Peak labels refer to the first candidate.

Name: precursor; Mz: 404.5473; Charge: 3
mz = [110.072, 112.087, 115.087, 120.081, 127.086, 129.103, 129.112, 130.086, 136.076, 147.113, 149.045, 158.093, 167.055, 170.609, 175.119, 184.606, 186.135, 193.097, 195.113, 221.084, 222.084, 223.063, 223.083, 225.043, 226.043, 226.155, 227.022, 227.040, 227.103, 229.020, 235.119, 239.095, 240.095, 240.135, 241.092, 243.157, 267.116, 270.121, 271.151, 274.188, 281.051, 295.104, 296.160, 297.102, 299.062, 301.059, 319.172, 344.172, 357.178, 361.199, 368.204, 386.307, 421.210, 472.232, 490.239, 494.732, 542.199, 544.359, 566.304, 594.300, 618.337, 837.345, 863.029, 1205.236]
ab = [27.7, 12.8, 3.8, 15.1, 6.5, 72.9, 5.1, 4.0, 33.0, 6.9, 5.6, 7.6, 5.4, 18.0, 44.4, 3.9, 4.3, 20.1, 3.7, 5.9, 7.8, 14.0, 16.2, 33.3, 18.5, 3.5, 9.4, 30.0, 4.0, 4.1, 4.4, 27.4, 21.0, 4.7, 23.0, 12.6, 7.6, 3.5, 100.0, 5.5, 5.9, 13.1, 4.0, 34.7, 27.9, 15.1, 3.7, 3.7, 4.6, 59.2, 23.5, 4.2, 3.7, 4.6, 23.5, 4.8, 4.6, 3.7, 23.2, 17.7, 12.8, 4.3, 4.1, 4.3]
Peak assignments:
immonium R-NH3	112.087
y1-NH3	158.093
y1	175.119
b3(2+)	184.606
a1	186.135
a2	243.157
b2	271.151
y2-NH3	344.172
y2	361.199
b3	368.204
y3-H2O	472.232
y3	490.239
a5	566.304
b5	594.300
y4	618.337
Peptide: (+57.02)-RGPPEKEWR (moderate, 65%)
Observed mass: 1210.620 Da

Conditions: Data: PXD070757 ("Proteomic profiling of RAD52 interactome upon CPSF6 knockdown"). The sample comes from Homo sapiens. Sample details: strain: HEK293T; material: cells; treatment: RAD52-FLAG bait; extract: anti-FLAG immunoprecipitation. Proteins were cut into peptides with trypsin. Recorded with HCD fragmentation (instrument: Q Exactive).